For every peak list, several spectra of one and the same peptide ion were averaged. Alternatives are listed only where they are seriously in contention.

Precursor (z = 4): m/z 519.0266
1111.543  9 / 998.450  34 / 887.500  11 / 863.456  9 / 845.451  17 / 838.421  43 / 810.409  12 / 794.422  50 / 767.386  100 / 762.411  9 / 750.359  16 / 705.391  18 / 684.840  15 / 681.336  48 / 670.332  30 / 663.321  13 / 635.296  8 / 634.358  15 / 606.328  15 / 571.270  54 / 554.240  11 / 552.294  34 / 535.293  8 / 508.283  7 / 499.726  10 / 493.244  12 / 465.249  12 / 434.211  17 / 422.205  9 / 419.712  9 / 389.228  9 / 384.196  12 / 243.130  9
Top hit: VANAVHLVGTIC[+57.0215]APVHMQR (near certain, 99%)
Modified residues: carbamidomethylation on C12
Backbone bonds with an ion: 9 of 18
Order taken from the database: V1-L7, G9-T10, M17-R19
Annotation: y6^2 (384.196), y7^2 (419.712), internal NAVH (422.205), y3 (434.211), y8^2 (499.726), y4-17 (554.240), y4 (571.270), y11^2 (635.296), y5 (670.332), y12^2 (684.840), b7 (705.391), y6-17 (750.359), y6 (767.386), y7 (838.421), y8 (998.450), y9 (1111.543)

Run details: Material from Zea mays was analysed. The method of fragmentation was CID.